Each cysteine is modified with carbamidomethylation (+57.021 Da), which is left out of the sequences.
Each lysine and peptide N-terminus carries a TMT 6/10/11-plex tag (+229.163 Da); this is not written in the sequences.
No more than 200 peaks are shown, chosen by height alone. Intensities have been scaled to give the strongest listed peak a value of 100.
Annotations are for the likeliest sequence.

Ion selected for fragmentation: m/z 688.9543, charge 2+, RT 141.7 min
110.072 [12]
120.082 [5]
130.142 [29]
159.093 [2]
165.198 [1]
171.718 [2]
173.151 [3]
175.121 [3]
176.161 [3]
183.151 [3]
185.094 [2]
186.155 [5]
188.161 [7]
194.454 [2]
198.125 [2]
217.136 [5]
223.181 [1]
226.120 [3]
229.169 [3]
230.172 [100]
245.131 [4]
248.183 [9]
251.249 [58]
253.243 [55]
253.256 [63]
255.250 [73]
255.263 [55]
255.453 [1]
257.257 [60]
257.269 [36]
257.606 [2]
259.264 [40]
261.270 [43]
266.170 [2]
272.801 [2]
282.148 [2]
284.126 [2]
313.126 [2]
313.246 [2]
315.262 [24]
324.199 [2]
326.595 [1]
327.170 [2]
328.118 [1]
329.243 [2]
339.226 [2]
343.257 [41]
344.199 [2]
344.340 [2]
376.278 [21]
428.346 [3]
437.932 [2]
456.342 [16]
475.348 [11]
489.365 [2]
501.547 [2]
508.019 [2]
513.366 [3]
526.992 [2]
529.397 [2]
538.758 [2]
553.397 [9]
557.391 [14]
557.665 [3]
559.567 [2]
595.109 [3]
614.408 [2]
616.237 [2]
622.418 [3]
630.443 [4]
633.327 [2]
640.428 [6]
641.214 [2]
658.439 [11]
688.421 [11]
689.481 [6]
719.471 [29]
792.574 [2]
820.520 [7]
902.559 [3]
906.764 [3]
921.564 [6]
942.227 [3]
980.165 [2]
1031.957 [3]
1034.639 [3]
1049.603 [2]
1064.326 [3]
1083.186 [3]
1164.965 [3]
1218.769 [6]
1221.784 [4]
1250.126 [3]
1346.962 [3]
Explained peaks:
376.28 y1
475.35 y2
622.42 y3
719.47 y4
820.52 y5
921.56 y6
343.26 b1
456.34 b2
557.39 b3
658.44 b4
902.56 b6
640.43 b4-H2O
315.26 a1
428.35 a2
529.40 a3
630.44 a4
344.20 int PFV
120.08 Imm-F
230.17 whole tag
130.14 reporter
Candidates: {"LLTTPFVK": "99%"}
Modifications: only the fixed ones; Formula: C61[13C]8H115N11[15N]2O15; Error: +7.0 ppm; Share of listed intensity explained: 33%; Backbone bonds with an ion: 7 of 7; Order not shown by the fragments: none

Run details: The sample was prepared from Mytilus galloprovincialis. Conditions of this sample: material: oocytes; multiplexed conditions: seawater control, DMSO 1.5 M, ethylene glycol 1.5 M, each cryoprotectant with flash freezing or monitored slow freezing; fraction: 8. Digestion enzyme: trypsin. Acquisition was done on LTQ Orbitrap Elite.